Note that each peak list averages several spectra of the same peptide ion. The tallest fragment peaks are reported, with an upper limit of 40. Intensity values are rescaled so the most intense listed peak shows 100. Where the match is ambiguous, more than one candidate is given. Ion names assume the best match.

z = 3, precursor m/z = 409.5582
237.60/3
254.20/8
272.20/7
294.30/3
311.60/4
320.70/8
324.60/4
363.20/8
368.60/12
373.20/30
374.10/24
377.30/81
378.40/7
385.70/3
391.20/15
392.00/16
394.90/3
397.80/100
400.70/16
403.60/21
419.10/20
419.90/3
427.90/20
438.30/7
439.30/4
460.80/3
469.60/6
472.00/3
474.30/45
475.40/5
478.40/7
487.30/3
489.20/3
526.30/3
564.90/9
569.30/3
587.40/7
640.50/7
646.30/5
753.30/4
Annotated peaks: b(7)²⁺ 377.30, y(4) 474.30, y(3) 373.20, parent-H2O³⁺ 403.60, b(8)²⁺ 427.90, b(8)-H2O²⁺ or b(8)-NH3²⁺ 419.10, b(2) 254.20, b(6)²⁺ 320.70, y(2) 272.20, y(5) 587.40, y(4) M+1 475.40, b(5) 526.30, y(9)²⁺ 487.30, y(7)²⁺ 394.90
Proposed sequence: RPGQSNLTTPR (99%)
Formula: C50H87N19O17
Theoretical neutral mass: 1225.6527 Da
Bonds covered: 7 of 10
Species: Schizosaccharomyces pombe
Order taken from the database: R1-P2, G3-Q4, P10-R11

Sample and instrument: Sample source (organism): Schizosaccharomyces pombe. Method used for fragmentation: CID. The fragment scans are low resolution (about ±0.5 m/z).